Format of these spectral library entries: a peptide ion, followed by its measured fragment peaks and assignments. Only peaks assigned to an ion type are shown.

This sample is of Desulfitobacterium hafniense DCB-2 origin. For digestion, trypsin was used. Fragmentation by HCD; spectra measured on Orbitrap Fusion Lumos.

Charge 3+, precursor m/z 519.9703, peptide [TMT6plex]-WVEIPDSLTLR
102.056	7 immonium E
158.094	3 y(1)-NH3
175.120	16 y(1)
185.093	9 internal PD-CO
187.145	3 internal LT-CO
197.130	2 internal LT-H2O
201.125	3 internal SL
213.088	14 internal PD
215.141	3 internal LT
230.172	29 intact tag
271.178	3 y(2)-NH3
282.110	3 internal PDS-H2O
288.205	4 y(2)
300.121	7 internal PDS
372.227	4 y(3)-NH3
388.257	7 a(1)
389.254	11 y(3)
401.230	6 y(7) 2+
401.731	6 y(7) 2+ 13C
416.253	29 b(1)
502.342	3 y(4)
515.322	36 b(2)
571.360	2 y(5)-H2O
589.371	43 y(5)
616.370	15 a(3)
644.365	100 b(3)
686.389	5 y(6)-H2O
704.398	37 y(6)
729.453	6 a(4)
757.446	12 b(4)
783.440	4 y(7)-H2O
784.430	2 y(7)-NH3
801.452	46 y(7)
Confidence: 99%